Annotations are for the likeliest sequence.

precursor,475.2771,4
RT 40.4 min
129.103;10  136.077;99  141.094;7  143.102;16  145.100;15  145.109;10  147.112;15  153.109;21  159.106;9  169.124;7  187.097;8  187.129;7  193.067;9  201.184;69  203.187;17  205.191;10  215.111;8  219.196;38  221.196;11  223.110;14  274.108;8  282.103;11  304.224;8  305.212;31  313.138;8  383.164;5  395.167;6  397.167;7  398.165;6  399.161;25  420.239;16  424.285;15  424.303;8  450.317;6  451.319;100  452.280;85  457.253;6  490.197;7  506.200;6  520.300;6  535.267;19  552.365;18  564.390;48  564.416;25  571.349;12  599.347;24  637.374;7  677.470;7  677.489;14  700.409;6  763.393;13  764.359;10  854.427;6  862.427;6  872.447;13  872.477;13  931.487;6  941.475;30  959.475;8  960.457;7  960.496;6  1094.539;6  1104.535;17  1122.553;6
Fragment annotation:
136.08: imm Y
305.21: intact tag
424.29: a1
451.32: y1
452.28: b1
571.35: y7++
599.35: b2
677.49: y3
700.41: b3
854.43: b5-H2O
872.45: b5
931.49: a6
941.48: b6-H2O
959.48: b6
1104.54: b7-H2O
1122.55: b7
Shortlist: {"[iTRAQ8plex]-FFTGDSYVILK[iTRAQ8plex]": "very strong"}
Modifications: an iTRAQ 8-plex tag on the N-terminus and an iTRAQ 8-plex tag on K11; Mass error: -0.9 ppm; Intensity explained: 43%; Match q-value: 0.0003; From protein: HP domain-containing protein (Ahy_A04g020442, A0A445DHP5); Protein positions: 41-51; Neutral mass: 1897.079 Da; Order not fixed by the main ion series: none

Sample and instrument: The biological source of the sample is Arachis hypogaea. The proteins underwent trypsin digestion. For these measurements the instrument was TripleTOF 5600.